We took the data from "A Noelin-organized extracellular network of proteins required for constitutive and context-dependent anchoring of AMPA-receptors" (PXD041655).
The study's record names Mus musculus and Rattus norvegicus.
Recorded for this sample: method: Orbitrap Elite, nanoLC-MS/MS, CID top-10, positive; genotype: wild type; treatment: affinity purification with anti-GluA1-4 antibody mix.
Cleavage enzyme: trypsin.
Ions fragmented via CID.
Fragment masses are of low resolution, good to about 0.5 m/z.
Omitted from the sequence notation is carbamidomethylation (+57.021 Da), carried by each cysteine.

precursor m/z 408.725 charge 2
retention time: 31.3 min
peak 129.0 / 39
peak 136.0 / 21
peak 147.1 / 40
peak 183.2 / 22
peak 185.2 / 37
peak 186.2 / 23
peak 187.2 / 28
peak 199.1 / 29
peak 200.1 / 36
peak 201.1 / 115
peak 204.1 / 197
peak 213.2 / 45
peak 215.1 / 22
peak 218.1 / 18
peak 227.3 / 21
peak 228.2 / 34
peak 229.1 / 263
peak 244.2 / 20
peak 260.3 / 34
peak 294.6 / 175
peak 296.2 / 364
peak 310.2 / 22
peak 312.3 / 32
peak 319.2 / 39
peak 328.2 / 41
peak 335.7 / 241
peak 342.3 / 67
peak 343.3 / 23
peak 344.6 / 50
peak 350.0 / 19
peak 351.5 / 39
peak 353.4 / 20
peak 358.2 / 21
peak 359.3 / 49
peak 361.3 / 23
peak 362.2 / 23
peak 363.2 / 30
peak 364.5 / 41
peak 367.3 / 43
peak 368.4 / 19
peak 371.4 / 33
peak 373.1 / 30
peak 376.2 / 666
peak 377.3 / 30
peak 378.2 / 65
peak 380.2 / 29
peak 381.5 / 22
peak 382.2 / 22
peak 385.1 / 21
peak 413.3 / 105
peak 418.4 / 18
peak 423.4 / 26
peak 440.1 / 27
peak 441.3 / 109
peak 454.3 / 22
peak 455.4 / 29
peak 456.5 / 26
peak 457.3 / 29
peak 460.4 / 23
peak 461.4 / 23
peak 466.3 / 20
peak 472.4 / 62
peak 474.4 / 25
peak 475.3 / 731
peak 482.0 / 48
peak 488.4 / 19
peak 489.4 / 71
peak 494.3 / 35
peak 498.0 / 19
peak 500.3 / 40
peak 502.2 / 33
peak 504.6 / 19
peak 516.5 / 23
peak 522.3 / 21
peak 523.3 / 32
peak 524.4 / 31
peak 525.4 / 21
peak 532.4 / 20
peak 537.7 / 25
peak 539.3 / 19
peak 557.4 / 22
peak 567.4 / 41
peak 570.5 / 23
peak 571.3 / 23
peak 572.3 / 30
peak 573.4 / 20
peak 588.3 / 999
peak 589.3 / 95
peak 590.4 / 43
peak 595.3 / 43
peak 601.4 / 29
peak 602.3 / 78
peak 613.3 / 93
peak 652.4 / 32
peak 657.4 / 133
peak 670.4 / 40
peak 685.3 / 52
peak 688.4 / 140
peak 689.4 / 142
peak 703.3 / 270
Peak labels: {"y6": 588.3, "y5": 475.3, "y4": 376.2, "y7": 703.3, "b2": 229.1, "y2": 204.1, "y6 2+": 294.6, "a2": 201.1, "b4": 441.3, "a4": 413.3, "y6 13C": 589.3, "b6": 613.3, "b3": 342.3, "b6-H2O": 595.3, "b7": 670.4, "y1": 147.1, "y3": 319.2, "y4 13C": 377.3}
Putative peptide: LS(fo)IVGDGK
Probability correct: 85%
Not ruled out: none of these, probability 15%
Modified residues: formylation on S2; Formula: C35H61N9O13; Monoisotopic mass: 815.4389 Da; Share of listed intensity explained: 55%; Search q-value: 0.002; Observed mass: 815.435 Da